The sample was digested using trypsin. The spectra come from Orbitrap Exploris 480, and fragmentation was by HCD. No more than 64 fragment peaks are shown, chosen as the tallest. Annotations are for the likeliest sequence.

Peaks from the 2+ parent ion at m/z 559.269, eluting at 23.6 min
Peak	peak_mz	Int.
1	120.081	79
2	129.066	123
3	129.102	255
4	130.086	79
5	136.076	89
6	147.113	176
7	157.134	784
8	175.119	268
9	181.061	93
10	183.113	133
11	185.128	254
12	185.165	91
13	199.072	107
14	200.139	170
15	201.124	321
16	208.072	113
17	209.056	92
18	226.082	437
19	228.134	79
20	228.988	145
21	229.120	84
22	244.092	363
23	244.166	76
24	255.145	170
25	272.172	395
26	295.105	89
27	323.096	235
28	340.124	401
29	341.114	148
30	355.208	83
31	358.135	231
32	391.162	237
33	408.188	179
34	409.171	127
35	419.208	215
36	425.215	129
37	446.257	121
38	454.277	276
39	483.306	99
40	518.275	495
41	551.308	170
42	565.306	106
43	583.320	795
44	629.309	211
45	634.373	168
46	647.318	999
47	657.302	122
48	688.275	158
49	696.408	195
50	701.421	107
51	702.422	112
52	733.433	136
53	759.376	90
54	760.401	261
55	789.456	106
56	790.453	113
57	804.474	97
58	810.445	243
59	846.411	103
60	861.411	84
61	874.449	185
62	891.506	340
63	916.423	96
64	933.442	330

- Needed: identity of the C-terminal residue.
  Arginine, R.

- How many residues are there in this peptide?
  Number of residues: 9.

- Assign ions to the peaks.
  647.318 y5, 583.320 y5-64, 518.275 y4, 226.082 b2-18, 340.124 b3-18, 272.172 y2, 244.092 b2, 454.277 y4-64, 175.119 y1, 760.401 y6, 810.445 y7-64, 358.135 b3, 419.208 y3, 629.309 y5-18, 696.408 y6-64, 874.449 y7, 255.145 y2-17, 355.208 y3-64

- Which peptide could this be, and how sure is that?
  1. ENNIEVM(ox)PR (very strong, 99%)